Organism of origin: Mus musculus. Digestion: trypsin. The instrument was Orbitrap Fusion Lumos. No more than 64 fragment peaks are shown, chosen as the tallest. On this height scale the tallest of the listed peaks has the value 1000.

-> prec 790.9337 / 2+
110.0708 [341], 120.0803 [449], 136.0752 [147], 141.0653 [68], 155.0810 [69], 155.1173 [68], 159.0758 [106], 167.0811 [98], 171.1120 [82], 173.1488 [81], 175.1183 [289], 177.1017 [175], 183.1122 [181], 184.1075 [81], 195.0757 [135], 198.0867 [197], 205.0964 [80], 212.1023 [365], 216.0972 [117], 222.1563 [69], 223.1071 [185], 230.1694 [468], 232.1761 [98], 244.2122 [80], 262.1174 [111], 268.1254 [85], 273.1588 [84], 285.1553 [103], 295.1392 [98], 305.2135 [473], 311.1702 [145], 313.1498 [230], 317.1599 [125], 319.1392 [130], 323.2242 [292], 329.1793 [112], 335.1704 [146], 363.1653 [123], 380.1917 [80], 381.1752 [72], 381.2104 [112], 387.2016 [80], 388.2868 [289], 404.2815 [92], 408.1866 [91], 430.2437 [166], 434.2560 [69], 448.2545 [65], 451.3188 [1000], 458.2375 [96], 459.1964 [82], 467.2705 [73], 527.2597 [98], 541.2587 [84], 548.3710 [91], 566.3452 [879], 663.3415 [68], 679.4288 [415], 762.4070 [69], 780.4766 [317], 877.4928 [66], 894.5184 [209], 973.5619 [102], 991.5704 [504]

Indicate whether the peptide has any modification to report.
Yep: a TMTpro tag on K12.

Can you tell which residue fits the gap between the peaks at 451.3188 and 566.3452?
Gap 115.0264: aspartate (D), residue mass 115.0269.

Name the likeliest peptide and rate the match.
LGTGFNPNTLDK[+304.2071] (0.99)

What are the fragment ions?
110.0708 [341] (?), 120.0803 [449] (Imm-F), 136.0752 [147] (?), 141.0653 [68] (?), 155.0810 [69] (?), 155.1173 [68] (?), 159.0758 [106] (?), 167.0811 [98] (?), 171.1120 [82] (b2), 173.1488 [81] (?), 175.1183 [289] (?), 177.1017 [175] (?), 183.1122 [181] (?), 184.1075 [81] (?), 195.0757 [135] (?), 198.0867 [197] (internal GTG-H2O), 205.0964 [80] (?), 212.1023 [365] (?), 216.0972 [117] (internal GTG), 222.1563 [69] (?), 223.1071 [185] (?), 230.1694 [468] (?), 232.1761 [98] (?), 244.2122 [80] (?), 262.1174 [111] (?), 268.1254 [85] (?), 273.1588 [84] (?), 285.1553 [103] (?), 295.1392 [98] (internal PNT-H2O), 305.2135 [473] (cleaved tag), 311.1702 [145] (b4-H2O), 313.1498 [230] (internal PNT), 317.1599 [125] (?), 319.1392 [130] (internal GFN), 323.2242 [292] (?), 329.1793 [112] (b4), 335.1704 [146] (?), 363.1653 [123] (internal GTGF), 380.1917 [80] (?), 381.1752 [72] (?), 381.2104 [112] (?), 387.2016 [80] (?), 388.2868 [289] (?), 404.2815 [92] (?), 408.1866 [91] (?), 430.2437 [166] (?), 434.2560 [69] (?), 448.2545 [65] (?), 451.3188 [1000] (y1), 458.2375 [96] (b5-H2O), 459.1964 [82] (?), 467.2705 [73] (?), 527.2597 [98] (?), 541.2587 [84] (internal PNTLD), 548.3710 [91] (?), 566.3452 [879] (y2), 663.3415 [68] (?), 679.4288 [415] (y3), 762.4070 [69] (?), 780.4766 [317] (y4), 877.4928 [66] (y5-NH3), 894.5184 [209] (y5), 973.5619 [102] (y6-H2O), 991.5704 [504] (y6)

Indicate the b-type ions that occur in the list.
b2 and b4.

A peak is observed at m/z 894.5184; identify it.
The peak at m/z 894.5184 is the ion y5, which here means the last 5 residues (NTLDK), charge 1+.

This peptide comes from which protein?
Dedicator of cytokinesis protein 7 (Dock7, Q8R1A4), residues 134 to 145.